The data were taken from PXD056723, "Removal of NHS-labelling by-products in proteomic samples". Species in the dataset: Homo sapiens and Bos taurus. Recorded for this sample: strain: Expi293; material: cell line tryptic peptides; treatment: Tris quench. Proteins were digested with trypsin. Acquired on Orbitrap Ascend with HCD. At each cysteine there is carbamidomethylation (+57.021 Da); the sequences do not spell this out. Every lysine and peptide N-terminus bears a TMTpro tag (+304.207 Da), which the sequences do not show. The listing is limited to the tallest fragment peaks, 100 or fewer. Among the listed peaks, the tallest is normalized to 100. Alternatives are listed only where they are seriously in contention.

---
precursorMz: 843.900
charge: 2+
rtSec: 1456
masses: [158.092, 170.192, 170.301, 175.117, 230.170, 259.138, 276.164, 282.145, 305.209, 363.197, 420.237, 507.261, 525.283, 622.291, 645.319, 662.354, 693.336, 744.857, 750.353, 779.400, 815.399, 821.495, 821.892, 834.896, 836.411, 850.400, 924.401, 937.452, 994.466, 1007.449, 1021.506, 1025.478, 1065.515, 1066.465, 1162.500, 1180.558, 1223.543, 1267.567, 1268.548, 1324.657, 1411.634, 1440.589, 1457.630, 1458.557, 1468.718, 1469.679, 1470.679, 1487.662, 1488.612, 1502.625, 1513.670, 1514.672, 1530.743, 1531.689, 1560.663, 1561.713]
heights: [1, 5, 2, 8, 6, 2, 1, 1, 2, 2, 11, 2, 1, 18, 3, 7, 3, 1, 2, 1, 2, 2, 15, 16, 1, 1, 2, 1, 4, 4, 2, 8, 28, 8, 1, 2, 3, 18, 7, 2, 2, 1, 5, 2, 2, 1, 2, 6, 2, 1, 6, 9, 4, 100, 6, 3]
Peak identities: y1 at 175.12; y2 at 276.16; y3 at 363.20; y6 at 662.35; y9 at 937.45; y10 at 994.47; y11 at 1065.52; y12 at 1180.56; y13 at 1267.57; b1 at 420.24; b2 at 507.26; b3 at 622.29; b4 at 693.34; b5 at 750.35; b7 at 924.40; b8 at 1025.48; b10 at 1223.54; b12 at 1411.63; y1-17 at 158.09; y2-17 at 259.14; y6-17 at 645.32; b8-18 at 1007.45; p-18(2+) at 834.90
Proposed sequence: DSDAGSSTPTTSTR [near certain]
PTMs: only the fixed ones
Elemental formula: C60[13C]7H112N18[15N]2O30
Backbone bonds with an ion: 11 of 13
Species: Homo sapiens
Precursor neutral mass: 1685.785 Da
Order taken from the database: P9-T10